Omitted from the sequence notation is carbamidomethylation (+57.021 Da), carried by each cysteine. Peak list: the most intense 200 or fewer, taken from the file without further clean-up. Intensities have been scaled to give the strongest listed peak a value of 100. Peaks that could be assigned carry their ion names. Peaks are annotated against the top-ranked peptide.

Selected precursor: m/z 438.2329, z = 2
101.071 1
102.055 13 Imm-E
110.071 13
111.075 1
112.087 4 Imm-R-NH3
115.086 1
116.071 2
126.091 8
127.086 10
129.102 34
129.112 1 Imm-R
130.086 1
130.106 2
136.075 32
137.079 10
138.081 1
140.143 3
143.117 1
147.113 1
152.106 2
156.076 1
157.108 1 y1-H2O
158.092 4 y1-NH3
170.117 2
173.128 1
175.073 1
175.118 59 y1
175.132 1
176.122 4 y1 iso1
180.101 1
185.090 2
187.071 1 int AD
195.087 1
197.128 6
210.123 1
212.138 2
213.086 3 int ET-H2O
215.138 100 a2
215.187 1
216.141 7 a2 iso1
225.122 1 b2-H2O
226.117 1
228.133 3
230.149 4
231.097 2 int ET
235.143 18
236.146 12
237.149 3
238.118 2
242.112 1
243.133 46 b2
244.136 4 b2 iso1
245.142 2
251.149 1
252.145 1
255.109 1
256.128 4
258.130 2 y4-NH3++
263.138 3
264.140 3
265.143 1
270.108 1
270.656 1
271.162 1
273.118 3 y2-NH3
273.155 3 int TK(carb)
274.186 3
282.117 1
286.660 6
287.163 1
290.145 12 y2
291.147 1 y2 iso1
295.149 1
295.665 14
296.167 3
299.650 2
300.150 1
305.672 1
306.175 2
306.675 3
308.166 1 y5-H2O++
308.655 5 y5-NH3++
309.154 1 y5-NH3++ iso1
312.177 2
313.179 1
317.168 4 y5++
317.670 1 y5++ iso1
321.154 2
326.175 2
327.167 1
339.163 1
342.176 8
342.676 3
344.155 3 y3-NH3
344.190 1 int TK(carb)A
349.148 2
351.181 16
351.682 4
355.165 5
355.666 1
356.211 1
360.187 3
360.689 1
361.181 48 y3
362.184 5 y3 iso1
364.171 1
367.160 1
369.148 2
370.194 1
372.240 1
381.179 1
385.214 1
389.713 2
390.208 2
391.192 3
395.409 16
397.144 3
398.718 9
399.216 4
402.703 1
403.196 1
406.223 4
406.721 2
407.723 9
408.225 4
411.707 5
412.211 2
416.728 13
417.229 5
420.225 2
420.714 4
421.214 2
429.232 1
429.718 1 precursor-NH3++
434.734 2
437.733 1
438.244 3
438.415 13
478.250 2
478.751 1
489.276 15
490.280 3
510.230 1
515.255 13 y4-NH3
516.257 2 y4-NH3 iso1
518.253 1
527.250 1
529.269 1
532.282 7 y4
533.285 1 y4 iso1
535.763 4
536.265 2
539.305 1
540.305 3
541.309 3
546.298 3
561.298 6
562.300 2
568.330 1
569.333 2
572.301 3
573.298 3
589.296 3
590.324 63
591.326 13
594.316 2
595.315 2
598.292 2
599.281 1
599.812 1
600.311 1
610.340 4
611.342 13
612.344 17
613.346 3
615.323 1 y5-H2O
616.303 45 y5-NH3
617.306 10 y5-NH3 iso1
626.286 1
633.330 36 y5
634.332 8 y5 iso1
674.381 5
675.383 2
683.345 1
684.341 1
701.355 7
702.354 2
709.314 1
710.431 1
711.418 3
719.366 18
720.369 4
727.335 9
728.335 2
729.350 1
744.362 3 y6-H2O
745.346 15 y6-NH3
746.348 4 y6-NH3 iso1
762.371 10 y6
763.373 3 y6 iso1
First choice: LETK(carb)ADR (prob. 90%)
Formula: C35H62N12O14 | Share of listed intensity explained: 43% | Bond coverage: 6 of 6 | Taxon: Streptomyces coelicolor | Observed mass: 874.451 Da

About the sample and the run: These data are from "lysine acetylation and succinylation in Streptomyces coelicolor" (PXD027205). Organism(s): Streptomyces coelicolor. Conditions of this sample: strain: M145; material: mycelium cells; medium: TSB with 50 mM glucose; time: log phase, 2 days. The protease used was trypsin. MS instrument: Q Exactive HF-X | fragmentation: HCD.